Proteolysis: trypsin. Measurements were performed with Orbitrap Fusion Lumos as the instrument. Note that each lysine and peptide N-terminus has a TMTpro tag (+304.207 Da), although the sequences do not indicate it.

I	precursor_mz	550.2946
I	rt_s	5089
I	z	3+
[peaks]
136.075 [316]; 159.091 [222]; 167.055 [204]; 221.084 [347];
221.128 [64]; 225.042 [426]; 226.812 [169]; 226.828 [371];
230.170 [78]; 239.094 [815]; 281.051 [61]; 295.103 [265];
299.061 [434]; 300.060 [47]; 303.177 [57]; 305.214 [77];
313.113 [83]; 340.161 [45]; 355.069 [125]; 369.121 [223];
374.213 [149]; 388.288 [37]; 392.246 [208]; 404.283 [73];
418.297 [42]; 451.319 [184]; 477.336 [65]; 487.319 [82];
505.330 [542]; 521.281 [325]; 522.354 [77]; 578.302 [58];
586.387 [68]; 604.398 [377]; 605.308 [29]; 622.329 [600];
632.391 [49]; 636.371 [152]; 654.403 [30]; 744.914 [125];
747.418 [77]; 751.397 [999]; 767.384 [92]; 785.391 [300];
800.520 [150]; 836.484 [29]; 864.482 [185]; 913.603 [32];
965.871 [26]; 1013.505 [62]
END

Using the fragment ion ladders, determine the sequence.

The precursor's neutral mass is 1647.862 Da, given m/z 550.2946 and charge 3+.

y ions read from the C-terminal end; the starting point is water plus a proton (19.018):
y2 303.177: +284.159 = a gap that could be Q + R
y3 374.213: +71.036 = A
y4 521.281: +147.068 = F
y5 622.329: +101.048 = T
y6 785.391: +163.062 = Y
y8 1013.505: +228.114 = a gap that could be D + L/I, or E + V
Subtract the last y ion from the whole peptide (MH+): 635.36 = an unresolved gap

The b series is read from the N-terminus and starts from a proton (1.007):
b1 392.246: +391.239 = S with the terminal +304.21
b2 505.330: +113.084 = L/I
b3 636.371: +131.041 = M
b4 751.397: +115.026 = D
b5 864.482: +113.085 = L/I

That gives SLMDLYTFA{284.159}; these steps do not settle the rest. Mass does not tell L from I, so L stands for either.

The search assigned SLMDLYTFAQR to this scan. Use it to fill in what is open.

Gap 284.159 -> QR (284.160)
Total: 1647.862 Da calculated, 1647.862 Da from the precursor.

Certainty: almost certain, 99%
Identified fragments:
136.08  imm Y
303.18  y2
305.21  intact tag
374.21  y3
392.25  b1
477.34  a2
487.32  b2-H2O
505.33  b2
521.28  y4
605.31  y5-NH3
622.33  y5
636.37  b3
751.40  b4
767.38  y6-H2O
785.39  y6
836.48  a5
864.48  b5
1013.51  y8